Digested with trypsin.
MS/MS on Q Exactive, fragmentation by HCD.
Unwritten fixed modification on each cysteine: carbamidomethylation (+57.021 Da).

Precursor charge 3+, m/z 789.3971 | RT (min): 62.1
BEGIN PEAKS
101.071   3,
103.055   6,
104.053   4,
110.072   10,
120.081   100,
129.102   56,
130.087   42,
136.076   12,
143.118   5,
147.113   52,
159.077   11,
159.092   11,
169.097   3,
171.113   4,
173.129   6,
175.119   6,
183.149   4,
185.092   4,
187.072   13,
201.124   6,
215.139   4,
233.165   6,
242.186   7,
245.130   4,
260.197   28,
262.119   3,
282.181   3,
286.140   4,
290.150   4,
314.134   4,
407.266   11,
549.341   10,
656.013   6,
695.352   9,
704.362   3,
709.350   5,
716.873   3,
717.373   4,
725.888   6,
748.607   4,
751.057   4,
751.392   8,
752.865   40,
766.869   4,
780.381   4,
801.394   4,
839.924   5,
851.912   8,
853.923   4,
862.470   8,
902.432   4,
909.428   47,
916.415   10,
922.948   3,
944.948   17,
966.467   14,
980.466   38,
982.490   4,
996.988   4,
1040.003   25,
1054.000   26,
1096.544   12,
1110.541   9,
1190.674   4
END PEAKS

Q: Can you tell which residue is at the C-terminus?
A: Lysine, K.

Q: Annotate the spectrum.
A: 147.113 is y1+, 260.197 is y2+, 407.266 is y3+, 549.341 is y5+, 862.470 is y8+, 725.888 is y13++, 751.057 is y20+++, 187.072 is b2+, 286.140 is b3+, 801.394 is b7+, 916.415 is b8+, 695.352 is b12++, 752.865 is b13++, 851.912 is b15++, 909.428 is b16++, 944.948 is b17++, 980.466 is b18++, 1054.000 is b19++, 1110.541 is b20++, 129.102 is y1-H2O+, 130.087 is y1-NH3+, 242.186 is y2-H2O+, 717.373 is y13-NH3++, 159.077 is a2+, 143.118 is int. AV-CO, 171.113 is int. AV, 290.150 is int. AAF, 314.134 is int. DPT, 104.053 is imm M, 120.081 is imm F, 751.392 is y20+++ iso1

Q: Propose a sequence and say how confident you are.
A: DAVDMLRDFLGRDPTDAAFLK 99%